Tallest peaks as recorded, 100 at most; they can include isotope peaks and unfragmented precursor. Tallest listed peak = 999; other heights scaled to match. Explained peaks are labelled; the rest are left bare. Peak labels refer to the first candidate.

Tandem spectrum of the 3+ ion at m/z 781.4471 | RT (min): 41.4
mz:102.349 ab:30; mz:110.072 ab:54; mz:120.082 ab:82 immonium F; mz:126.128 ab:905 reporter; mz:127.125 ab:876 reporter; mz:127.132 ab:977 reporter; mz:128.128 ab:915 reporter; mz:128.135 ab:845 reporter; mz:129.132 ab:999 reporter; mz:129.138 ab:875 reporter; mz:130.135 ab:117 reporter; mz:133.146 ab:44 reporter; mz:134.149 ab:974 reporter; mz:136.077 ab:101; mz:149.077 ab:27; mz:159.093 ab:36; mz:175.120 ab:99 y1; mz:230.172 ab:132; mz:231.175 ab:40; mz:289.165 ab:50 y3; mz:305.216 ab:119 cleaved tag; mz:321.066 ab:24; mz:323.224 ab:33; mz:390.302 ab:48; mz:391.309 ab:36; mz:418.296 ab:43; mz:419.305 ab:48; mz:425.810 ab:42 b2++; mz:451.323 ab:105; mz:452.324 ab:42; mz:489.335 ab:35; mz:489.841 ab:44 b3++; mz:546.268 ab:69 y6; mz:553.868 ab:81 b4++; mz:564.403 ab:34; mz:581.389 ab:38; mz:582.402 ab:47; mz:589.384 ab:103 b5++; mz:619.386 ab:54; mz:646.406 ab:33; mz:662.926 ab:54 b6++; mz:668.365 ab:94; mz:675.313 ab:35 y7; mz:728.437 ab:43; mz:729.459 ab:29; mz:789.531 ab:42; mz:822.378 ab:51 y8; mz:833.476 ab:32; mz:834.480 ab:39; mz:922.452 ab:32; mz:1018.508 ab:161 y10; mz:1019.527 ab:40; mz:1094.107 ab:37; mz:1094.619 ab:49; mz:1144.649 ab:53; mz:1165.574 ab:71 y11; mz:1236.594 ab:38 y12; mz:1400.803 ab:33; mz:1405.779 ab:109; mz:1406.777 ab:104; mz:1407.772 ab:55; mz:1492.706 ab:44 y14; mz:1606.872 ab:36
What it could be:
  (tmtpro)-K(tmtpro)IQQAFPVFEGAEGGR - secure, 99%
Chemical formula: C94[13C]14H170N24[15N]4O29 | Calculated monoisotopic mass: 2341.3040 Da | Intensity explained: 82% | Bond coverage: 10 of 15 | Precursor neutral mass: 2341.319 Da

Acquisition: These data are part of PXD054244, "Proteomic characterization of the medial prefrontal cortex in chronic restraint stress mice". Sample species: Mus musculus. Chronic restraint stress was used to model depression in mice, and proteins of the medial prefrontal cortex were compared between stressed and control mice by TMT-labelled quantitative proteomics. Differential proteins were analysed for functional enrichment, pointing to synaptic function, autophagy and Wnt2b/beta-catenin signalling. Experimental condition: material: medial prefrontal cortex. Protease used: trypsin. Instrument = Orbitrap Fusion Lumos.